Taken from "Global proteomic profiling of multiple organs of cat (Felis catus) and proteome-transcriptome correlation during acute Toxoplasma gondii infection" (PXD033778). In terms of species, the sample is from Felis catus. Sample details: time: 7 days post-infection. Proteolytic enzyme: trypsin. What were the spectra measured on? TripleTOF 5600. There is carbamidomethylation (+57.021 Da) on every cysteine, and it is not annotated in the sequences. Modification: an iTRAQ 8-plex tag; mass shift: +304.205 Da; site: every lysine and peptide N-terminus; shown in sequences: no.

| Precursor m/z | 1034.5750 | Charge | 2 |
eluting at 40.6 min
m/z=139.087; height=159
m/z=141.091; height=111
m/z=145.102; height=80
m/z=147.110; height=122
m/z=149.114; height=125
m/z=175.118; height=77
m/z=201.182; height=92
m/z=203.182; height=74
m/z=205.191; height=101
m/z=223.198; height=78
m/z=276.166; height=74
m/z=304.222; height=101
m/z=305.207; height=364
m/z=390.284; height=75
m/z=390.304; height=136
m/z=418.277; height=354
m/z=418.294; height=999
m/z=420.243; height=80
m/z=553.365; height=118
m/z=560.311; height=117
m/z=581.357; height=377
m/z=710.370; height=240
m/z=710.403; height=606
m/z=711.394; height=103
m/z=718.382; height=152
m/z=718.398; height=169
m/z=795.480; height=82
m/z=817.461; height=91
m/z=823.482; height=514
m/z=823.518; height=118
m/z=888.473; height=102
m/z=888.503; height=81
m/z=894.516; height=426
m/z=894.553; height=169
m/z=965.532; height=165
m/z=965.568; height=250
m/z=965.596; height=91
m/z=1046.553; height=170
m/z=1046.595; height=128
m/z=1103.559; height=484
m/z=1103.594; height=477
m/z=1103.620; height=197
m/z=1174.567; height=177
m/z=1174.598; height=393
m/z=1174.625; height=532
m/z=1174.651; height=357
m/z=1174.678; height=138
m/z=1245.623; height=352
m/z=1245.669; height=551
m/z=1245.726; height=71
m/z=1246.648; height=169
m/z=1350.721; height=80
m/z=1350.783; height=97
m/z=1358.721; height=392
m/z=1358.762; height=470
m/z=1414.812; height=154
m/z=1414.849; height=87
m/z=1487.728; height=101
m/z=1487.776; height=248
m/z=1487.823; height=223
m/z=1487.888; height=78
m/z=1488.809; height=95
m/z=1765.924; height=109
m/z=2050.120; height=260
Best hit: IYELAAGGTAVGTGLNTR 0.99
Chemical formula: C83[13C]7H150N25[15N]O29
Calculated monoisotopic mass: 2067.1267 Da
Precursor error: +4.2 ppm
Bonds covered: 13 of 17
From protein: Fumarate hydratase, mitochondrial (FH, A0ABI7WHS5)
Residues: 291-308
Organism: Felis catus
Stretches of unproven order: G8-T9, G12-T13, G14-N16
Identified fragments:
m/z=139.087; height=159; id=none
m/z=141.091; height=111; id=none
m/z=145.102; height=80; id=none
m/z=147.110; height=122; id=none
m/z=149.114; height=125; id=none
m/z=175.118; height=77; id=y1
m/z=201.182; height=92; id=none
m/z=203.182; height=74; id=none
m/z=205.191; height=101; id=none
m/z=223.198; height=78; id=none
m/z=276.166; height=74; id=y2
m/z=304.222; height=101; id=none
m/z=305.207; height=364; id=none
m/z=390.284; height=75; id=none
m/z=390.304; height=136; id=a1
m/z=418.277; height=354; id=none
m/z=418.294; height=999; id=b1
m/z=420.243; height=80; id=none
m/z=553.365; height=118; id=a2
m/z=560.311; height=117; id=y5
m/z=581.357; height=377; id=b2
m/z=710.370; height=240; id=none
m/z=710.403; height=606; id=b3
m/z=711.394; height=103; id=none
m/z=718.382; height=152; id=y7
m/z=718.398; height=169; id=none
m/z=795.480; height=82; id=none
m/z=817.461; height=91; id=y8
m/z=823.482; height=514; id=b4
m/z=823.518; height=118; id=none
m/z=888.473; height=102; id=none
m/z=888.503; height=81; id=y9
m/z=894.516; height=426; id=b5
m/z=894.553; height=169; id=none
m/z=965.532; height=165; id=none
m/z=965.568; height=250; id=b6
m/z=965.596; height=91; id=none
m/z=1046.553; height=170; id=y11
m/z=1046.595; height=128; id=none
m/z=1103.559; height=484; id=none
m/z=1103.594; height=477; id=y12
m/z=1103.620; height=197; id=none
m/z=1174.567; height=177; id=none
m/z=1174.598; height=393; id=none
m/z=1174.625; height=532; id=y13
m/z=1174.651; height=357; id=none
m/z=1174.678; height=138; id=none
m/z=1245.623; height=352; id=none
m/z=1245.669; height=551; id=y14
m/z=1245.726; height=71; id=none
m/z=1246.648; height=169; id=none
m/z=1350.721; height=80; id=none
m/z=1350.783; height=97; id=b11
m/z=1358.721; height=392; id=y15
m/z=1358.762; height=470; id=none
m/z=1414.812; height=154; id=none
m/z=1414.849; height=87; id=none
m/z=1487.728; height=101; id=none
m/z=1487.776; height=248; id=y16
m/z=1487.823; height=223; id=none
m/z=1487.888; height=78; id=none
m/z=1488.809; height=95; id=none
m/z=1765.924; height=109; id=none
m/z=2050.120; height=260; id=none